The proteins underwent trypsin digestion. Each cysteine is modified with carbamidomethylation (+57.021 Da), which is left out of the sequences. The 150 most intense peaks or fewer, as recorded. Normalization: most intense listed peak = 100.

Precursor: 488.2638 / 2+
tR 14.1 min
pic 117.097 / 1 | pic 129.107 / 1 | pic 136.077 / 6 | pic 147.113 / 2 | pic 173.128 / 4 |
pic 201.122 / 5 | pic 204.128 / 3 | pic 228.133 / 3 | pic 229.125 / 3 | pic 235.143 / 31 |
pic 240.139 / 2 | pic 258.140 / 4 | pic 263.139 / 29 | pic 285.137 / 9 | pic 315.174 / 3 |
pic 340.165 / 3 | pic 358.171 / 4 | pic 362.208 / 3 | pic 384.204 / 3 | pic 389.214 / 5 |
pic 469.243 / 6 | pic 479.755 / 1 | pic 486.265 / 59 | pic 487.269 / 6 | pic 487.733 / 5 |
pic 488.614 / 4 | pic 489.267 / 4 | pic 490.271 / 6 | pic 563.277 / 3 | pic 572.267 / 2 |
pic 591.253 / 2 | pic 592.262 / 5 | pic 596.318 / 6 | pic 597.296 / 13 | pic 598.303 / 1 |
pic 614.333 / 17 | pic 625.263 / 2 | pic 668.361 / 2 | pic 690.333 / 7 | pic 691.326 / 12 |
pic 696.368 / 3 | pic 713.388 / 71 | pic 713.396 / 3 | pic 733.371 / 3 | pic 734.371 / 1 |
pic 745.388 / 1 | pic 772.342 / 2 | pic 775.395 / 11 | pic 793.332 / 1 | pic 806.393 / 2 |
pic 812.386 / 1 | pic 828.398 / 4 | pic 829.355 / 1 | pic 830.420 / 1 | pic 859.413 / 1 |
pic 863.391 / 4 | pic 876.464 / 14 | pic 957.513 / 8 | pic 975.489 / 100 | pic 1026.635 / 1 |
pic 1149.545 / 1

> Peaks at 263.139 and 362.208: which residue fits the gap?
The gap equals 99.069 and corresponds to valine (V), which has a residue mass of 99.068.

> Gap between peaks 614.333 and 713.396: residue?
Gap: 99.063 | Match: valine (V) | Residue mass: 99.068

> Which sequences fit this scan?
VYVQPNQK, 99%

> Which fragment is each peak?
486.265 [y4], 235.143 [a2], 263.139 [b2], 614.333 [y5], 876.464 [y7], 597.296 [y5-NH3], 136.077 [Y immonium], 469.243 [y4-NH3], 487.269 [y4 isotope], 490.271 [b4], 389.214 [y3], 258.140 [y2-NH3], 228.133 [internal VQ], 362.208 [b3], 713.396 [y6], 696.368 [y6-NH3], 147.113 [y1], 812.386 [b7-NH3], 479.755 [prec-NH3 2+], 598.303 [y5-NH3 isotope]

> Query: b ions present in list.
b2, b3 and b4.

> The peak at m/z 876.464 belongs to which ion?
m/z 876.464 is identified as y7, representing the last 7 residues (YVQPNQK), charge 1+.

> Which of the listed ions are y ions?
y1, y3, y4, y5, y6 and y7.